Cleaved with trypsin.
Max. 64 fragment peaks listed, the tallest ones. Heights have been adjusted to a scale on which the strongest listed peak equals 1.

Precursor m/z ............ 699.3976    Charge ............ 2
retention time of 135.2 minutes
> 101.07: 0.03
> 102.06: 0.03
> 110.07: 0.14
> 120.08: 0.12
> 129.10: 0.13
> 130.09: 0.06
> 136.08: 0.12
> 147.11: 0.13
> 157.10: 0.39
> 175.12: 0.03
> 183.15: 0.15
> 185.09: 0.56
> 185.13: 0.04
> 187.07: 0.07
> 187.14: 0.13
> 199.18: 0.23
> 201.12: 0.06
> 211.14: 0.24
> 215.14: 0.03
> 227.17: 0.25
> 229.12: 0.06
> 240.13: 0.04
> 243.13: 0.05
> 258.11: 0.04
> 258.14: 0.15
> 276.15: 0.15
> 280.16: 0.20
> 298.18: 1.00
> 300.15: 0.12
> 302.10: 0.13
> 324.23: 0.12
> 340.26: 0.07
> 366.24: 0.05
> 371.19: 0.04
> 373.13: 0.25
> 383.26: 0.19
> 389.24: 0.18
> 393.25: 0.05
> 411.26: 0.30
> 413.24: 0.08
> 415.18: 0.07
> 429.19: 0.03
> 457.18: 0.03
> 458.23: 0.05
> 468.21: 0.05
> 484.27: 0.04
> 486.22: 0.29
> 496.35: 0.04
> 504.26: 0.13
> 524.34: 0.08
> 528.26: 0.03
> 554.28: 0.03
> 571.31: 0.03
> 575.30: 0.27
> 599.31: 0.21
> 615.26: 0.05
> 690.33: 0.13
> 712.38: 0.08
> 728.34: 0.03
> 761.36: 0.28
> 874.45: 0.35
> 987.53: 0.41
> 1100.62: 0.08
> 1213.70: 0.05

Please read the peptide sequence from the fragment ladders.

For the precursor at m/z 699.3976 in charge state 2+, the neutral mass is 1396.781 Da.

Take water plus a proton (19.018) as the start and read the y series from the C-terminus:
y1 147.11: +128.09 = K
y2 276.15: +129.04 = E
y3 389.24: +113.09 = L/I
y4 504.26: +115.02 = D
y5 575.30: +71.04 = A
y6 690.33: +115.03 = D
y7 761.36: +71.03 = A
y8 874.45: +113.09 = L/I
y9 987.53: +113.08 = L/I
y10 1100.62: +113.09 = L/I
y11 1213.70: +113.08 = L/I
What remains between the final y ion and the whole peptide (MH+)? 184.09 = a gap that fits P + S (order open)

b series, reading in from the N-terminus, initial value a proton (1.007):
b2 185.09: +184.08 = a gap that fits P + S (order open)
b3 298.18: +113.09 = L/I
b4 411.26: +113.08 = L/I
b5 524.34: +113.08 = L/I

Together the steps give <gap 184.08>LLLLADADLEK, with each open stretch written as its mass. L is written for L/I.

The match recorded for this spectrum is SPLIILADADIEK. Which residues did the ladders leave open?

Gap 184.08 -> SP (184.085)
The whole peptide comes to 1396.781 Da, against 1396.781 measured.

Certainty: confident, 99%
What each peak is:
imm. E 102.06
y1-H2O 129.10
y1-NH3 130.09
y1 147.11
a2 157.10
internal PL-CO 183.15
b2 185.09
internal LA 185.13
internal AD 187.07
internal LI-CO 199.18
internal DI-CO 201.12
internal PL 211.14
internal IE-CO 215.14
internal LI 227.17
internal DI 229.12
internal IE 243.13
internal ADA 258.11
y2-H2O 258.14
y2 276.15
b3-H2O 280.16
b3 298.18
internal LAD 300.15
internal DAD 302.10
internal PLI 324.23
internal LII 340.26
internal LADA 371.19
internal ADAD 373.13
a4 383.26
y3 389.24
b4-H2O 393.25
b4 411.26
internal ILAD 413.24
internal DADI 415.18
a5 496.35
y4 504.26
b5 524.34
y5 575.30
y6 690.33
y7 761.36
y8 874.45
y9 987.53
y10 1100.62
y11 1213.70